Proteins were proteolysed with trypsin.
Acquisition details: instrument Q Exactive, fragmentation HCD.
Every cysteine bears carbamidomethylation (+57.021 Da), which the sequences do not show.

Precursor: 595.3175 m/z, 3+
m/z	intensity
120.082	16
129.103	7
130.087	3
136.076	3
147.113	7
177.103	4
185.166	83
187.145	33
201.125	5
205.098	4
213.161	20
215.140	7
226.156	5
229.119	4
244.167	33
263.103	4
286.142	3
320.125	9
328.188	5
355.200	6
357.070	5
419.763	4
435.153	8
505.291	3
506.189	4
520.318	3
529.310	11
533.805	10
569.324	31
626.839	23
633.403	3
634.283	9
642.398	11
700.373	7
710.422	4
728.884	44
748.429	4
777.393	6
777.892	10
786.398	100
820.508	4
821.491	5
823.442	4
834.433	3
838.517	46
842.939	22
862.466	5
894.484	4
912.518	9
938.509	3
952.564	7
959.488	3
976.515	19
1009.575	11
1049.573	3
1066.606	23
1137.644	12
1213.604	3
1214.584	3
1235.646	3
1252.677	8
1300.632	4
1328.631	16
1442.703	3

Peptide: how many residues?
Length: 17 residues.

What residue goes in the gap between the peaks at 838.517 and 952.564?
Difference 114.047, in line with asparagine (N) (residue mass 114.043).

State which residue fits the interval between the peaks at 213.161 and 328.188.
The difference is 115.027, which corresponds to aspartate (D), residue mass 115.027.

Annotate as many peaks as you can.
y(15)++ (786.398) | a(2) (185.166) | y(7) (838.517) | y(14)++ (728.884) | y(2) (244.167) | y(11)++ (569.324) | y(10) (1066.606) | y(12)++ (626.839) | y(16)++ (842.939) | b(2) (213.161) | imm. F (120.082) | y(11) (1137.644) | y(4) (529.310) | y(5) (642.398) | y(9) (1009.575) | y(10)++ (533.805) | y(15)-NH3++ (777.892) | int(DGF) (320.125) | int(DGFD) (435.153) | y(12) (1252.677) | y(13)++ (700.373) | y(1)-H2O (129.103) | y(8) (952.564) | y(1) (147.113) | y(3)-H2O (355.200) | y(15)-H2O++ (777.393) | int(LD-CO) (201.125) | b(3) (328.188) | y(2)-H2O (226.156) | y(7)-NH3 (821.491) | int(LD) (229.119) | y(7)++ (419.763) | y(7)-H2O (820.508) | int(GF-CO) (177.103) | int(GF) (205.098) | int(FD) (263.103) | y(16)-NH3++ (834.433) | int(LDG) (286.142) | y(1)-NH3 (130.087) | y(10)-NH3 (1049.573) | y(9)++ (505.291) | y(12)-NH3 (1235.646)

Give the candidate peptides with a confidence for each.
VLDGFDAGGNPVLREPK
How sure: 99%

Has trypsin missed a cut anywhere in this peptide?
The peptide has 1, after R14.

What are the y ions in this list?
y1, y2, y4, y5, y7, y8, y9, y10, y11, y12, y13, y14, y15 and y16.